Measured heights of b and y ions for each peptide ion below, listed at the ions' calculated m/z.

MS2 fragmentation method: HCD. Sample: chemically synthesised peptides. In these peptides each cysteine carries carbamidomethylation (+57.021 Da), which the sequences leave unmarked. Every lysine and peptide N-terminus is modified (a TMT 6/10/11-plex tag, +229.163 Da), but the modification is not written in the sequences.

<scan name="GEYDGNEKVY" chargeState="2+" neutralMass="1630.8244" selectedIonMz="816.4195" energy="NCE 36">
<mz_array>694.325 676.348 938.514 416.234 994.432 638.407 725.883 865.389 579.298 1053.541 1216.605 287.192 767.450 751.346 881.493 1345.647</mz_array>
<intensity_array>100 72 57 34 34 28 26 22 14 12 12 10 10 7 5 4</intensity_array>
<label>"b4" "b8^2" "y6" "b2" "b7" "y3" "b9^2" "b6" "b3" "y7" "y8" "b1" "y4" "b5" "y5" "y9"</label>
</scan>

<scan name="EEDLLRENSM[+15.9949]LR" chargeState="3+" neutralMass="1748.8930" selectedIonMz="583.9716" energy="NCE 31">
<mz_array>603.282 574.316 175.119 716.366 658.338 731.856 493.279 788.398</mz_array>
<intensity_array>100 73 27 27 18 18 9 9</intensity_array>
<label>"b3" "y9^2" "y1" "b4" "b9^2" "b10^2" "b6^2" "b11^2"</label>
</scan>

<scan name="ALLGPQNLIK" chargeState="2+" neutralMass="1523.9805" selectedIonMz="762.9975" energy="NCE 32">
<mz_array>527.375 998.620 414.291 376.276 584.397 301.207 941.598 1111.704 489.360 1036.635 1149.719 1224.788 923.551 716.487 602.444 809.508 471.303 612.898 844.545 499.813 556.355 681.450</mz_array>
<intensity_array>100 98 89 77 59 54 48 40 35 27 25 21 19 18 16 11 6 5 4 2 2 1</intensity_array>
<label>"b3" "y7" "b2" "y1" "b4" "b1" "y6" "y8" "y2" "b8" "b9" "y9" "b7" "y4" "y3" "b6" "y6^2" "y9^2" "y5" "y7^2" "y8^2" "b5"</label>
</scan>

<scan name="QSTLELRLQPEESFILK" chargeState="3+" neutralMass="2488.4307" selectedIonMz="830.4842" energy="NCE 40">
<mz_array>376.276 489.360 788.435 120.081 944.504 870.970 1191.682 358.229 529.314 546.308 659.393 602.444 851.509 827.454 836.544 1066.612 1001.046 649.885 901.519 965.587 1057.620 445.261 749.512 762.933 698.411</mz_array>
<intensity_array>100 41 40 34 22 19 19 18 15 15 15 14 14 13 13 13 12 11 11 10 9 7 6 6 5</intensity_array>
<label>"y1" "y2" "b5" "Imm-F" "b14^2" "b13^2" "y8" "b1" "b7^2" "b3" "b4" "y3" "y12^2" "b12^2" "y5" "y16^2" "b15^2" "b9^2" "b6" "y6" "b7" "b2" "y4" "b11^2" "b10^2"</label>
</scan>